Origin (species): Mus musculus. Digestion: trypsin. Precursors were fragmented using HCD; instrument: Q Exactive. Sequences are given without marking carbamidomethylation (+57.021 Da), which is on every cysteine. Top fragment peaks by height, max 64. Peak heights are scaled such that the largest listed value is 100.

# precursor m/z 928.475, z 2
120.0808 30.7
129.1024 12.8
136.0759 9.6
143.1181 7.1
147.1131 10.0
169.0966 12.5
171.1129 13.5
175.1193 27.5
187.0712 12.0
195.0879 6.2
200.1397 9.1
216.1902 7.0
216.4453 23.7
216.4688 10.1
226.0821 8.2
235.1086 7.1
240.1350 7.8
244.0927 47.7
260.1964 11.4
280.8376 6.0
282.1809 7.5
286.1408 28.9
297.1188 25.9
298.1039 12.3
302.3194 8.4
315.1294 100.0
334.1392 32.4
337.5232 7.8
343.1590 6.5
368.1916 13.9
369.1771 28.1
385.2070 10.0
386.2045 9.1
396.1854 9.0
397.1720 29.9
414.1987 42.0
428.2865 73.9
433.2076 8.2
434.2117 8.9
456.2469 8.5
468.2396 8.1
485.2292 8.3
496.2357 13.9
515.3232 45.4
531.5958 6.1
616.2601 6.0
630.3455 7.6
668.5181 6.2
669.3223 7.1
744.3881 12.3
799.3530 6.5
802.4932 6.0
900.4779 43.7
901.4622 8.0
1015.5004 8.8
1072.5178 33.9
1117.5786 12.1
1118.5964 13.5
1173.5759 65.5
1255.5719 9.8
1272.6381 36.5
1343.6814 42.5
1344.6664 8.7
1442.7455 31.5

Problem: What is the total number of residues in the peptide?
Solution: 19 amino acid residues.

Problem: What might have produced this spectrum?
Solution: QDAVVAVTGDGVNDSPALK 99%

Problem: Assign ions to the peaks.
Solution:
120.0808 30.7 n/a
129.1024 12.8 y1-H2O
136.0759 9.6 n/a
143.1181 7.1 internal AV-CO
147.1131 10.0 y1
169.0966 12.5 internal PA
171.1129 13.5 internal AV
175.1193 27.5 n/a
187.0712 12.0 internal DA
195.0879 6.2 n/a
200.1397 9.1 n/a
216.1902 7.0 n/a
216.4453 23.7 n/a
216.4688 10.1 n/a
226.0821 8.2 b2-H2O
235.1086 7.1 n/a
240.1350 7.8 n/a
244.0927 47.7 b2
260.1964 11.4 y2
280.8376 6.0 n/a
282.1809 7.5 internal PAL
286.1408 28.9 internal DAV
297.1188 25.9 b3-H2O
298.1039 12.3 b3-NH3
302.3194 8.4 n/a
315.1294 100.0 b3
334.1392 32.4 n/a
337.5232 7.8 n/a
343.1590 6.5 n/a
368.1916 13.9 n/a
369.1771 28.1 n/a
385.2070 10.0 internal DAVV
386.2045 9.1 a4
396.1854 9.0 b4-H2O
397.1720 29.9 b4-NH3
414.1987 42.0 b4
428.2865 73.9 y4
433.2076 8.2 n/a
434.2117 8.9 n/a
456.2469 8.5 n/a
468.2396 8.1 n/a
485.2292 8.3 n/a
496.2357 13.9 b5-NH3
515.3232 45.4 y5
531.5958 6.1 n/a
616.2601 6.0 n/a
630.3455 7.6 y6
668.5181 6.2 n/a
669.3223 7.1 n/a
744.3881 12.3 y7
799.3530 6.5 n/a
802.4932 6.0 n/a
900.4779 43.7 y9
901.4622 8.0 n/a
1015.5004 8.8 y10
1072.5178 33.9 y11
1117.5786 12.1 n/a
1118.5964 13.5 n/a
1173.5759 65.5 y12
1255.5719 9.8 n/a
1272.6381 36.5 y13
1343.6814 42.5 y14
1344.6664 8.7 n/a
1442.7455 31.5 y15

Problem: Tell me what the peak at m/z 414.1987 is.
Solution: m/z 414.1987 is assigned as b4, that is, the first 4 residues (QDAV), charge 1+.